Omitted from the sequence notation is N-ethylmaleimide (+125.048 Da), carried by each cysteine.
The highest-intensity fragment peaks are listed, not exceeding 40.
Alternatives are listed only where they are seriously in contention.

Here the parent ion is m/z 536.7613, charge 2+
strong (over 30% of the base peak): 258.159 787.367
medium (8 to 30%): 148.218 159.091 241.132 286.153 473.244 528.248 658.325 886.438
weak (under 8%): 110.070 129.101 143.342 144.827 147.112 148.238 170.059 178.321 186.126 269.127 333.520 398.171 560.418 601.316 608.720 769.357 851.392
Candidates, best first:
  WVEGQGSGPR [99%]
Modifications: none
Chemical formula: C46H69N15O15
Monoisotopic mass: 1071.5098 Da
Error: -1.6 ppm
Backbone bonds with an ion: 4 of 9
Neutral mass: 1071.508 Da
Specificity: one end was not made by the enzyme
Order not shown by the fragments: G4-Q5, G6-R10
Fragment assignments: 473.244: y5+, 658.325: y7+, 787.367: y8+, 886.438: y9+, 286.153: b2+, 769.357: y8-H2O+, 258.159: a2+, 528.248: precursor-NH3++, 159.091: imm. W

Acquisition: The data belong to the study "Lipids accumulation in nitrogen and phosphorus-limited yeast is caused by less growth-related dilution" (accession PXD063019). Species in the dataset: Yarrowia lipolytica and Rhodotorula toruloides. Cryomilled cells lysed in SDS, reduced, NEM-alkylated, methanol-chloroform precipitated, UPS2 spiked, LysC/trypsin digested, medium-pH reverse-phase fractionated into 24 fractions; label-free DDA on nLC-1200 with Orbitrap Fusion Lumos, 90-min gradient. Experimental condition: strain: IFO0880; material: cells; method: label-free data-dependent acquisition, Orbitrap Fusion Lumos. Proteolysis was carried out with trypsin. Fragmentation mode: HCD.